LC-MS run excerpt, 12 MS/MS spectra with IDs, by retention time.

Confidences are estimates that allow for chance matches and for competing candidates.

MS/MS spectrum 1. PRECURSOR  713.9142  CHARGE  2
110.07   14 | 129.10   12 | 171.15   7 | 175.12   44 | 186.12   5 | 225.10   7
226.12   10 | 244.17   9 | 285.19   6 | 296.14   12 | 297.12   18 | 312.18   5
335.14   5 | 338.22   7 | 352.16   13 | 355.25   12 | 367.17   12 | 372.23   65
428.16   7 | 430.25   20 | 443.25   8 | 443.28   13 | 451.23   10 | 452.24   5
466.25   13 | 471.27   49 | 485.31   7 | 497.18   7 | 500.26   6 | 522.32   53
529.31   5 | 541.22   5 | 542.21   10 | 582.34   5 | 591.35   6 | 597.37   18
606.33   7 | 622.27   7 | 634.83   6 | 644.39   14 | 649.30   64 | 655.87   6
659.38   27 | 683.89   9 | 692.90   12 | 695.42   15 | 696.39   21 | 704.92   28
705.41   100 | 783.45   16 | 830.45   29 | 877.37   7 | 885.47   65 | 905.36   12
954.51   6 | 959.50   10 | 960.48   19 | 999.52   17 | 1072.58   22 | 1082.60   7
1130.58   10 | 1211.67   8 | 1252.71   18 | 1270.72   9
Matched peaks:
y(1) +R 175.12
y(6) 644.39
y(8) +GE 830.45
y(9) +E 959.50
y(10) +L 1072.58
b(3) +VVR 355.25
b(5) +LE 597.37
b(7) +GE 783.45
b(9) +NG 954.51
b(10) +K 1082.60
b(11)^2+ +V 591.35
b(12) +A 1252.71
y(11)-NH3 1211.67
y(11)-NH3^2+ 606.33
y(12)-NH3^2+ 655.87
b(3)-NH3 338.22
b(11)-H2O^2+ 582.34
a(2) 171.15
precursor-H2O^2+ 704.92
precursor-NH3^2+ 705.41
internal GKV 285.19
Possible sequences:
#1 VVRLEGENGKVAR	99%

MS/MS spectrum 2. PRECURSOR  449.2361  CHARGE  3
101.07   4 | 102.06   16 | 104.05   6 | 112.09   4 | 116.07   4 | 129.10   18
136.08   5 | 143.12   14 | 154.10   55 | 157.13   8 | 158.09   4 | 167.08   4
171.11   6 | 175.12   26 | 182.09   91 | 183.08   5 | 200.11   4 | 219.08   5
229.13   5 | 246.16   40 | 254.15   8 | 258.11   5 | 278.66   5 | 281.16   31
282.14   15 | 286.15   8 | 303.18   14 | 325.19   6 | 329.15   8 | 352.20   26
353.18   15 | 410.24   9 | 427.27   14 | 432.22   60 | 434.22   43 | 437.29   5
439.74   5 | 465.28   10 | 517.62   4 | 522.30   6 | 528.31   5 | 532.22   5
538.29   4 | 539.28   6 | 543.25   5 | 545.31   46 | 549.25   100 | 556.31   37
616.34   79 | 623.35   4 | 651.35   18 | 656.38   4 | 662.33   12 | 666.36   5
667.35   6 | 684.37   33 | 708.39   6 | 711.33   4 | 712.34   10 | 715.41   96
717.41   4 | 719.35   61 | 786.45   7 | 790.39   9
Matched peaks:
y(1) +R 175.12
y(2) +Q 303.18
y(3) +M 434.22
y(4) +D 549.25
y(5) +L 662.33
y(6) +G 719.35
y(7) +A 790.39
b(4) 427.27
b(5) +E 556.31
b(5)^2+ 278.66
b(7) +AG 684.37
y(1)-NH3 158.09
y(2)-NH3 286.15
y(4)-NH3 532.22
b(4)-NH3 410.24
b(5)-NH3 539.28
b(7)-H2O 666.36
b(7)-NH3 667.35
a(7) 656.38
internal EAG 258.11
internal AQE 329.15
imm(Q) 101.07
imm(E) 102.06
imm(M) 104.05
imm(R-NH3) 112.09
Possible sequences:
#1 KVAQEAGLDMQR	99%

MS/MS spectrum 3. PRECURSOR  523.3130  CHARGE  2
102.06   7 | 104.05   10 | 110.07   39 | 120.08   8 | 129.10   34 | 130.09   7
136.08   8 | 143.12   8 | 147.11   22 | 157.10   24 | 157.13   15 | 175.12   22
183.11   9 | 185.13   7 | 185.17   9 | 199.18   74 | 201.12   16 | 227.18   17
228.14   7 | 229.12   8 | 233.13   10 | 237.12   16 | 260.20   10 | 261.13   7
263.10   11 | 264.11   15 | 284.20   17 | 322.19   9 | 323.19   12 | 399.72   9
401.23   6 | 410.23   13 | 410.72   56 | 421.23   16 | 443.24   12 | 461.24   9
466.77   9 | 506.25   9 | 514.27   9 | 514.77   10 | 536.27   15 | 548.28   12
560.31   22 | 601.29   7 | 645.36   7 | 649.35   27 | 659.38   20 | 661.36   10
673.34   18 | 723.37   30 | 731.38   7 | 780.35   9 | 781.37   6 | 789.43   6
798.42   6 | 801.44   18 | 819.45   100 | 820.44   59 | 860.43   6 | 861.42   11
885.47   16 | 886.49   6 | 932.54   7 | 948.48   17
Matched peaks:
y(1) +K 147.11
y(3) +HH 421.23
y(5) +ID 649.35
y(7) +GI 819.45
y(7)^2+ 410.23
y(8) +I 932.54
y(8)^2+ 466.77
b(2) +LI 227.18
y(1)-H2O 129.10
y(1)-NH3 130.09
y(7)-H2O 801.44
y(7)-H2O^2+ 401.23
a(2) 199.18
imm(H) 110.07
Possible sequences:
#1 LIGIIDHHK	99%
Likely interfering peptide: VGAPYVENAK, charge 2, m/z 524.28; its peaks: b(2) 157.10, b(3) 228.14, y(4) 461.24, y(5) 560.31, y(6) 723.37, y(9) 948.48

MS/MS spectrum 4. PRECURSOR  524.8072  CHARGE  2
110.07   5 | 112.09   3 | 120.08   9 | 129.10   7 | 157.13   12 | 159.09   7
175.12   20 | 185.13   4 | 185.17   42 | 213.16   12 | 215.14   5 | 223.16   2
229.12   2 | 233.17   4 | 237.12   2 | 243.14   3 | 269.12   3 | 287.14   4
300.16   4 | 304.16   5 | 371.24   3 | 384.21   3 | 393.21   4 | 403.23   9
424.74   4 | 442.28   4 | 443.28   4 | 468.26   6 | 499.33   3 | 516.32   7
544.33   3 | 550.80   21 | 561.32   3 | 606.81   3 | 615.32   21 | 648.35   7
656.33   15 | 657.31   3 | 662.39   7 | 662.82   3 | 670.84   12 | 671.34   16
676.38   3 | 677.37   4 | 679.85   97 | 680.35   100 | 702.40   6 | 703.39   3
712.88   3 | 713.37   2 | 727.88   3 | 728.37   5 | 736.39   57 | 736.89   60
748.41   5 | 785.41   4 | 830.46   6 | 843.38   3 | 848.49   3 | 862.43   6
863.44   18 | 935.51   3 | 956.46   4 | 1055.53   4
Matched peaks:
y(1) +R 175.12
y(3) +VP 371.24
y(4) +K 499.33
y(5) +Y 662.39
y(6) +W 848.49
y(6)^2+ 424.74
y(7) +S 935.51
y(7)^2+ 468.26
imm(R-NH3) 112.09
imm(W) 159.09
Possible sequences:
#1 ISWYKVPR	90%

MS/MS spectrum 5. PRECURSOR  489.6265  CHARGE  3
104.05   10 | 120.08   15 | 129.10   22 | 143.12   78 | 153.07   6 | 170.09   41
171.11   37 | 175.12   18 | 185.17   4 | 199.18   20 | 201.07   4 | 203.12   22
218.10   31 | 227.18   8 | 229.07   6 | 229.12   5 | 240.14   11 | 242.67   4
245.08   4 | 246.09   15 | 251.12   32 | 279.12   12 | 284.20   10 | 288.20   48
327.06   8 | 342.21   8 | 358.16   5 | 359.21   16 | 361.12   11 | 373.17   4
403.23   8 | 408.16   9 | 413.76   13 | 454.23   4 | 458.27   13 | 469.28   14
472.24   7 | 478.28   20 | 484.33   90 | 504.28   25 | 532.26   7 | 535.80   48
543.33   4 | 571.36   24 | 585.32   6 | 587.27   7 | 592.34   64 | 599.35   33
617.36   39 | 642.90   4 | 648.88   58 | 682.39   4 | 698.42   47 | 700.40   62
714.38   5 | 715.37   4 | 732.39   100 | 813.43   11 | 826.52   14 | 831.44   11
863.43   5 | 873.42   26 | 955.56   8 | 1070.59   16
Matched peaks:
y(1) +R 175.12
y(2) +I 288.20
y(4) +PV 484.33
y(4)^2+ 242.67
y(5) +D 599.35
y(6) +V 698.42
y(7) +K 826.52
y(7)^2+ 413.76
y(8) +E 955.56
y(8)^2+ 478.28
y(9) +D 1070.59
y(9)^2+ 535.80
y(10)^2+ +L 592.34
y(11)^2+ +I 648.88
b(2) +AV 171.11
b(3) +I 284.20
y(8)-H2O^2+ 469.28
a(2) 143.12
internal IL-CO 199.18
internal IL 227.18
internal LD 229.12
internal DE 245.08
internal LDE 358.16
internal DEK 373.17
internal DEKV 472.24
Possible sequences:
#1 AVILDEKVDPVIR	99%
Likely interfering peptide: NMDLTDLR, charge 2, m/z 489.24; its peaks: b(2) 246.09, b(3) 361.12, y(3) 403.23, y(4) 504.28, y(5) 617.36, y(6) 732.39, y(7) 863.43

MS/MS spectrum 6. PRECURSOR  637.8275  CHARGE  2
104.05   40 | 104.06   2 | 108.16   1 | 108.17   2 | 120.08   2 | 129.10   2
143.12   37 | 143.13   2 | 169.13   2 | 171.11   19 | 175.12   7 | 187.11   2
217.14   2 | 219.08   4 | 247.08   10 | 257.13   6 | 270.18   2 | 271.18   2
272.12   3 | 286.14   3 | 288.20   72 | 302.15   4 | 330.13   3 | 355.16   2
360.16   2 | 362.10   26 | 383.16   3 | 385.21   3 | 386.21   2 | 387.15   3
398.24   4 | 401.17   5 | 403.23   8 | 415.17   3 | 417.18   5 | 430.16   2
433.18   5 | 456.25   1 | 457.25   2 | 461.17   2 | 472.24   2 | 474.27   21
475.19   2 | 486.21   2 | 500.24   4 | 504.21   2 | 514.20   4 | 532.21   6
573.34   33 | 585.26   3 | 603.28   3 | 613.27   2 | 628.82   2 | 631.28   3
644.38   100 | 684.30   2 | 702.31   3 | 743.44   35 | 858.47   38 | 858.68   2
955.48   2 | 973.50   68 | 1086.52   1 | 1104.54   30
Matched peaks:
y(1) +R 175.12
y(2) +I 288.20
y(3) +D 403.23
y(4) +A 474.27
y(5) +V 573.34
y(6) +A 644.38
y(7) +V 743.44
y(8) +D 858.47
y(9) +D 973.50
y(10) +M 1104.54
b(2) +GL 171.11
b(3) +M 302.15
b(4) +D 417.18
b(5) +D 532.21
b(6) +V 631.28
b(7) +A 702.31
y(2)-NH3 271.18
y(3)-NH3 386.21
y(9)-H2O 955.48
y(10)-H2O 1086.52
b(5)-H2O 514.20
b(6)-H2O 613.27
b(7)-H2O 684.30
a(2) 143.12
a(5) 504.21
a(6) 603.28
precursor-H2O^2+ 628.82
internal MD-CO 219.08
internal MD 247.08
internal VAV 270.18
internal DVA 286.14
internal DDV 330.13
internal LMD 360.16
internal MDD 362.10
internal DVAV 385.21
internal DDVA 401.17
internal MDDV 461.17
internal LMDD 475.19
imm(M) 104.05
Possible sequences:
#1 GLMDDVAVADIR	99%

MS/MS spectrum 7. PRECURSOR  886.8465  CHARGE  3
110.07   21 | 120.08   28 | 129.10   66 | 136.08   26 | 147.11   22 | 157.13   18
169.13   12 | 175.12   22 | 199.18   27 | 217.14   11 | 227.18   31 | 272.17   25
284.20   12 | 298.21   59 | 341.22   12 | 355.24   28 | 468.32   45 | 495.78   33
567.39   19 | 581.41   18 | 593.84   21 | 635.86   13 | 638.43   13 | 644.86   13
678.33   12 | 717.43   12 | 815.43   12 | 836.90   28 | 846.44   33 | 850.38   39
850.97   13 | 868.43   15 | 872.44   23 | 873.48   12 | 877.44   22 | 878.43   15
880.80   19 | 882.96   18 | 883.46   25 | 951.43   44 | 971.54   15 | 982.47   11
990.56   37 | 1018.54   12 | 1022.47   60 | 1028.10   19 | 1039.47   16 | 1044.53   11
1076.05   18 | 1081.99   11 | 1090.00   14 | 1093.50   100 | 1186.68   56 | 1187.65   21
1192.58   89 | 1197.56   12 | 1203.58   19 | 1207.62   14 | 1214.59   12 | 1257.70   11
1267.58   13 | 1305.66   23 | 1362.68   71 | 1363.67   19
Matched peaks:
y(1) +R 175.12
y(2) +P 272.17
y(8) 990.56
y(8)^2+ 495.78
y(10) +PV 1186.68
y(10)^2+ 593.84
y(11) +A 1257.70
y(17)^2+ 971.54
y(18)^2+ +L 1028.10
b(6) 717.43
b(11)^2+ 644.86
b(11)-H2O^2+ 635.86
imm(H) 110.07
imm(F) 120.08
Possible sequences:
#1 LSFQKLLEVTEIAPVPQHVKEPR	90%

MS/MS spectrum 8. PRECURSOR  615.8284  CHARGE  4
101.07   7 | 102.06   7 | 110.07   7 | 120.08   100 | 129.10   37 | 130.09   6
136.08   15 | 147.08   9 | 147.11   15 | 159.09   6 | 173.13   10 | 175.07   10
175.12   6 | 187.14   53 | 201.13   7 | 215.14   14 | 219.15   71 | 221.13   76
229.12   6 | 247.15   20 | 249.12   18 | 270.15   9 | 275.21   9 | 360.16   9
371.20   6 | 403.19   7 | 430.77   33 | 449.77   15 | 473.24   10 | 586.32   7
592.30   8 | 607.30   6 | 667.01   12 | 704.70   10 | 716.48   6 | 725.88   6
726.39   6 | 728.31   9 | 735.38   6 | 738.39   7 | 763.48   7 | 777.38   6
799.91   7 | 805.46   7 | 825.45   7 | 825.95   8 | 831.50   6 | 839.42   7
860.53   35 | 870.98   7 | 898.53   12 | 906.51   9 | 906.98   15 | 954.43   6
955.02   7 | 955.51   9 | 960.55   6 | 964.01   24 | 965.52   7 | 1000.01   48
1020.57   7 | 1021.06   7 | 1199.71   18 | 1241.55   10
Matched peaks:
y(1) +K 147.11
y(2) +K 275.21
y(6) 763.48
y(7) +P 860.53
y(7)^2+ 430.77
y(10) +PEI 1199.71
y(14)^2+ 805.46
y(15)^2+ +M 870.98
y(17)^2+ +DA 964.01
b(2) +FV 247.15
y(1)-H2O 129.10
y(1)-NH3 130.09
y(17)-NH3^2+ 955.51
a(2) 219.15
internal PFD 360.16
internal IPFD 473.24
internal PFDLI 586.32
imm(E) 102.06
imm(H) 110.07
imm(F) 120.08
Possible sequences:
#1 FVSSLDAMTAHTPEIPFDLIKK	90%

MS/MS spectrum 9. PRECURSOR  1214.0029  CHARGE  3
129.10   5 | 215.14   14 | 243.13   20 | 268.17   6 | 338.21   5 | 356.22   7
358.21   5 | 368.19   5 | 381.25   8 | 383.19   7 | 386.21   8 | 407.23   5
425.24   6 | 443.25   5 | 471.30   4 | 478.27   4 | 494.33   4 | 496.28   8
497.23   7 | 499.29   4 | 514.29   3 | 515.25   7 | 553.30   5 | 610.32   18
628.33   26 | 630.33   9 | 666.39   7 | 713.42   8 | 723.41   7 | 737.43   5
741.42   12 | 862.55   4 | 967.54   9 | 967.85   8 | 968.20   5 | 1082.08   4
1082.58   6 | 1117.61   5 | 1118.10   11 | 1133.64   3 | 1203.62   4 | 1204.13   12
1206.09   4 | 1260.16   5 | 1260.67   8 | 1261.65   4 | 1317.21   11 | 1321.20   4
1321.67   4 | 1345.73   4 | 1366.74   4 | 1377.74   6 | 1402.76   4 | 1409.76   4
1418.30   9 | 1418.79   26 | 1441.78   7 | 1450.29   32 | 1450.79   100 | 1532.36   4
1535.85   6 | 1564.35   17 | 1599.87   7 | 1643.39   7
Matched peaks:
y(8) 862.55
y(13) 1409.76
y(20)^2+ 1082.08
y(21)^2+ +A 1117.61
y(23)^2+ +GD 1203.62
y(24)^2+ +I 1260.16
y(28)^2+ 1450.29
b(2) +EI 243.13
b(3) +L 356.22
b(4) +S 443.25
b(5) +A 514.29
b(7) +GG 628.33
b(8) +I 741.42
b(26)^2+ 1260.67
y(1)-H2O 129.10
y(12)-NH3 1321.67
y(28)-CH4SO^2+ 1418.30
y(28)-NH3^2+ 1441.78
b(3)-H2O 338.21
b(4)-H2O 425.24
b(5)-H2O 496.28
b(6)-H2O 553.30
b(7)-H2O 610.32
b(8)-H2O 723.41
a(2) 215.14
a(8) 713.42
internal GIP 268.17
internal IPAV 381.25
internal PAVII 494.33
y(20)^2+ isotope 1082.58
y(23)^2+ isotope 1204.13
y(28)-CH4SO^2+ isotope 1418.79
y(28)^2+ isotope 1450.79
Possible sequences:
#1 EILSAGGIPAVIIGDAPGIKDKDAM[Oxidation]AEEGLGYVLIK	90%

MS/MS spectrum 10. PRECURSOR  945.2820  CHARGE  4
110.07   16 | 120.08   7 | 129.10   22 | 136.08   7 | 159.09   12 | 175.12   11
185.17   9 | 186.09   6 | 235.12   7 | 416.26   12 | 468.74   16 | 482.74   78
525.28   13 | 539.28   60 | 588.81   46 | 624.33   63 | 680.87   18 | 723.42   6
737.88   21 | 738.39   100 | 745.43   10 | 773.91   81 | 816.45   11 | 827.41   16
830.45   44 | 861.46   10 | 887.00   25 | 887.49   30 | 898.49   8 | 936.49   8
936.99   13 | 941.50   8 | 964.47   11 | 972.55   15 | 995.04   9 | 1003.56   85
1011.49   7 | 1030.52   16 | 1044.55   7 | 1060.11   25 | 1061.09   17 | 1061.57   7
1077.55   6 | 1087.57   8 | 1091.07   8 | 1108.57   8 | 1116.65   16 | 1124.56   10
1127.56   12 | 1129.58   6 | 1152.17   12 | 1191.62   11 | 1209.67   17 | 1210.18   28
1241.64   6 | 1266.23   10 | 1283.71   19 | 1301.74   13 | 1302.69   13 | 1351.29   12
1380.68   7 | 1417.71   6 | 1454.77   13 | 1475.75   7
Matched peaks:
y(1) +R 175.12
y(3) +QL 416.26
y(6) +TID 745.43
y(8) +NL 972.55
y(9) +D 1087.57
y(11) +PV 1283.71
y(13) +GN 1454.77
y(16)^2+ +VNK 898.49
y(18)^2+ +PI 1003.56
y(19)^2+ +L 1060.11
y(20)^2+ +I 1116.65
y(21)^2+ +A 1152.17
y(22)^2+ +D 1209.67
y(23)^2+ +L 1266.23
y(24)^2+ +A 1301.74
b(2) +AN 186.09
b(8) 827.41
b(9) +H 964.47
b(9)^2+ 482.74
b(10) +I 1077.55
b(10)^2+ 539.28
b(11)^2+ +V 588.81
b(12)^2+ +A 624.33
b(13)^2+ +L 680.87
b(14) +D 1475.75
b(14)^2+ 738.39
b(15)^2+ +A 773.91
b(16)^2+ +I 830.45
b(17)^2+ +L 887.00
y(18)-NH3^2+ 995.04
imm(H) 110.07
b(17)^2+ isotope 887.49
y(22)^2+ isotope 1210.18
Possible sequences:
#1 ANGREAVEHIVALDAILPIVNKGNPVDNLTIDQLR	99%

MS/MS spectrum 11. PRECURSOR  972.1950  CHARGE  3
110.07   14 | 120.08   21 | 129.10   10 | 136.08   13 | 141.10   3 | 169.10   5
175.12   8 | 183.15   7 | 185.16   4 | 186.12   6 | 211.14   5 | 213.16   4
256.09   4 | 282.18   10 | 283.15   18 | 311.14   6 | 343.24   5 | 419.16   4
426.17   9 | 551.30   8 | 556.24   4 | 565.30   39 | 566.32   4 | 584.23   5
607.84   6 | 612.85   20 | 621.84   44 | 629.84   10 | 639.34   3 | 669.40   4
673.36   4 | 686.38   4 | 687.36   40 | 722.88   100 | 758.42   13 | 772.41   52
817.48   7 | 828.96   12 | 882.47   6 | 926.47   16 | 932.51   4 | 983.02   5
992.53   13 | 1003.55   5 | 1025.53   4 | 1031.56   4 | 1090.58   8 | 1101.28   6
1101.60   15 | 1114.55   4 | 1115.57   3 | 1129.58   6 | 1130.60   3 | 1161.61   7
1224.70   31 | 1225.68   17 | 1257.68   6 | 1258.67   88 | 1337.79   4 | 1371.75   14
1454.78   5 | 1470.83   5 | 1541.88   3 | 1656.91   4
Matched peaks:
y(1) +R 175.12
y(7) 817.48
y(8) +D 932.51
y(9) +A 1003.55
y(10) +S 1090.58
y(11) +A 1161.61
y(12) +P 1258.67
y(12)^2+ 629.84
y(13) +L 1371.75
y(13)^2+ 686.38
y(14) +V 1470.83
b(8) 992.53
b(9) +H 1129.58
b(9)^2+ 565.30
b(10)^2+ +L 621.84
b(11)^2+ +M 687.36
b(12)^2+ +A 722.88
b(13)^2+ +V 772.41
b(14) +L 1656.91
b(14)^2+ 828.96
internal PA-CO 141.10
internal PA 169.10
internal LP-CO 183.15
internal VL-CO 185.16
internal LP 211.14
internal VL 213.16
internal LPA 282.18
imm(H) 110.07
imm(F) 120.08
imm(Y) 136.08
Possible sequences:
#1 LYRPFSVEHLMAVLPASADTITVLDR	99%
Likely interfering peptide: FYDSAPLAIEDVLNGRIDAAGMDILPAEDAAAKKPVK, charge 4, m/z 972.01; its peaks: b(2) 311.14, y(3) 343.24, b(3) 426.17, y(12) 1224.70, y(13) 1337.79

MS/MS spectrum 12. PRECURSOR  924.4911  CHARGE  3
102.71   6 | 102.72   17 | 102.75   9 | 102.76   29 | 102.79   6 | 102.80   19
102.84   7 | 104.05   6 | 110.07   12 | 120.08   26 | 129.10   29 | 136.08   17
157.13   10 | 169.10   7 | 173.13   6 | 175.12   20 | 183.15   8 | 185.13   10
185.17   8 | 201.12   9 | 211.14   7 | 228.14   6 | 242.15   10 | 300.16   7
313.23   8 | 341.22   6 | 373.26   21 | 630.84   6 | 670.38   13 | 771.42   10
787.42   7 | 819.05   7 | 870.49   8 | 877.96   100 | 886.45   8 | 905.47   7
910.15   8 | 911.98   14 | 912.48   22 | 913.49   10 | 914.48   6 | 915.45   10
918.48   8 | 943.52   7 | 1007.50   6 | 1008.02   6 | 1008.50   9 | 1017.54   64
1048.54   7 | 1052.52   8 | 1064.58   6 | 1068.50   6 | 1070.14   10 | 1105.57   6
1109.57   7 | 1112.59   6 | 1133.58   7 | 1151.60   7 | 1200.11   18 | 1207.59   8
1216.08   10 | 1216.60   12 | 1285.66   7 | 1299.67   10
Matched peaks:
y(1) +R 175.12
y(3) +VV 373.26
y(7) 787.42
y(15)^2+ 877.96
y(18)^2+ +YAD 1052.52
b(2) +AL 185.13
b(3) +R 341.22
b(9) 1017.54
b(11)^2+ +SR 630.84
b(21)^2+ 1200.11
y(5)-H2O^2+ 300.16
y(10)-H2O 1112.59
y(21)-NH3^2+ 1207.59
y(22)-NH3^2+ 1285.66
b(20)-H2O^2+ 1133.58
a(2) 157.13
precursor-H2O^3+ 918.48
imm(F) 120.08
imm(Y) 136.08
Possible sequences:
#1 ALRDVLYADSRYAFETIGLEDVVR	90%

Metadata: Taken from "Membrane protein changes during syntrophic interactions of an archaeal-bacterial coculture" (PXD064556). Species in the dataset: Nitratidesulfovibrio vulgaris str. Hildenborough and Methanococcus maripaludis S2. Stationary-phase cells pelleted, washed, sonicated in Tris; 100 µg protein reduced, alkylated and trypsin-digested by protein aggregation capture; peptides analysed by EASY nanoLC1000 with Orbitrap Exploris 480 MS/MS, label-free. Sample details: material: whole cells; medium: CCMA medium, anaerobic, 37 °C; time: stationary phase. The sample was digested using trypsin. For these measurements the instrument was Orbitrap Exploris 480 and fragmentation was done by HCD.